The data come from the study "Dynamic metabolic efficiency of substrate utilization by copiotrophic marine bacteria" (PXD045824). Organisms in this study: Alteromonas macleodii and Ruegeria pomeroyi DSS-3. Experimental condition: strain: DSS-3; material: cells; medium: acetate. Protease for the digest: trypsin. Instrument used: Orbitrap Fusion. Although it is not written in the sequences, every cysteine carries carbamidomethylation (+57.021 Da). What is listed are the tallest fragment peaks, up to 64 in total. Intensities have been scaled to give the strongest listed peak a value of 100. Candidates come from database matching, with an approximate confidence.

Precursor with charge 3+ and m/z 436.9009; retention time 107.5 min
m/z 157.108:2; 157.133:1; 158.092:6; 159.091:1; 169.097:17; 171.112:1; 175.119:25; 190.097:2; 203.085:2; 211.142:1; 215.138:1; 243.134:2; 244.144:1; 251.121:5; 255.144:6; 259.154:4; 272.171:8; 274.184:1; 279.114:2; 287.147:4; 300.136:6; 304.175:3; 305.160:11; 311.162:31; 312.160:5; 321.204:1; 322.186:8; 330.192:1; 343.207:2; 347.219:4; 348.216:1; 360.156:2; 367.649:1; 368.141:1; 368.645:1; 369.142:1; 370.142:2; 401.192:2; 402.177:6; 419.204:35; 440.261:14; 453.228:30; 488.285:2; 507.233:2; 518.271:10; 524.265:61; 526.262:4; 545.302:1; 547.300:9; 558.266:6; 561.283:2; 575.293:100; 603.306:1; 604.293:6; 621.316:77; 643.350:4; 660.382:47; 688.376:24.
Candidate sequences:
1) RFDVGLPAMFR 99%
Mods: none
Formula: C60H93N17O14S
Cleavages seen: 9 of 10
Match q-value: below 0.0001
From protein: Transcriptional regulator, putative (SPO1022, Q5LUN1)
Organism: Ruegeria pomeroyi
Order taken from the database: R1-F2
Matched peaks: 157.108 y1-18; 158.092 y1-17; 169.097 PA internal; 171.112 GL internal; 175.119 y1; 203.085 AM internal; 211.142 LP internal; 251.121 MF-28 internal; 279.114 MF internal; 287.147 b2-17; 300.136 PAM internal; 304.175 b2; 305.160 y2-17; 311.162 y5^2+; 322.186 y2; 401.192 b3-18; 402.177 b3-17; 419.204 b3; 453.228 y3; 507.233 y4-17; 518.271 b4; 524.265 y4; 547.300 a5; 558.266 b5-17; 575.293 b5; 604.293 y5-17; 621.316 y5; 660.382 a6; 688.376 b6